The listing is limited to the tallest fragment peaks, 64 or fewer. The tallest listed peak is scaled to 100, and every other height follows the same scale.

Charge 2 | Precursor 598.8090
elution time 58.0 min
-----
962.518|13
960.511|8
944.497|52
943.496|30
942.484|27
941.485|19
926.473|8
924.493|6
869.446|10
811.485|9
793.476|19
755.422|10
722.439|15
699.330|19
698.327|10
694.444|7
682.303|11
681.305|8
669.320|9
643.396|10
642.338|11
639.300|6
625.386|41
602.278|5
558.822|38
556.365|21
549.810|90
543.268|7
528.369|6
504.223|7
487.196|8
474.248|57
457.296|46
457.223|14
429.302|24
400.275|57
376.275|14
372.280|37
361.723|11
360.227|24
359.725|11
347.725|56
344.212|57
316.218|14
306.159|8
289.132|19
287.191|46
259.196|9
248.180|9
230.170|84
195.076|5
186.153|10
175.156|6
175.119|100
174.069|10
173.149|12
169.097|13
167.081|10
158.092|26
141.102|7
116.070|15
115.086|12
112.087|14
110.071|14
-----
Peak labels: 175.12: y1 | 306.16: y2 | 474.25: y4 | 344.21: b1 | 457.30: b2 | 556.37: b3 | 158.09: y1-NH3 | 289.13: y2-NH3 | 457.22: y4-NH3 | 543.27: y5-H3PO4 | 642.34: y6-H3PO4 | 755.42: y7-H3PO4 | 625.39: b4-H3PO4 | 722.44: b5-H3PO4 | 793.48: b6-H3PO4 | 316.22: a1 | 429.30: a2 | 528.37: a3 | 141.10: int PA-CO | 169.10: int PA | 112.09: imm. R-NH3 | 230.17: whole tag
Ranked matches:
1. [TMT6plex]-NLVS[Phospho]PAMR, probability 0.99
Formula: C45[13C]4H87N13[15N]O16PS; Precursor error: +3.9 ppm; Species: Homo sapiens

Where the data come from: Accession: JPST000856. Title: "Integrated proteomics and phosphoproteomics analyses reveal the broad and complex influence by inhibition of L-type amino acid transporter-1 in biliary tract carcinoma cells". Sample species: Homo sapiens. The sample: strain: HuCCT1; material: biliary tract cancer cells; extract: IMAC phosphopeptide enrichment. Proteolysis: trypsin. The data come from Q Exactive.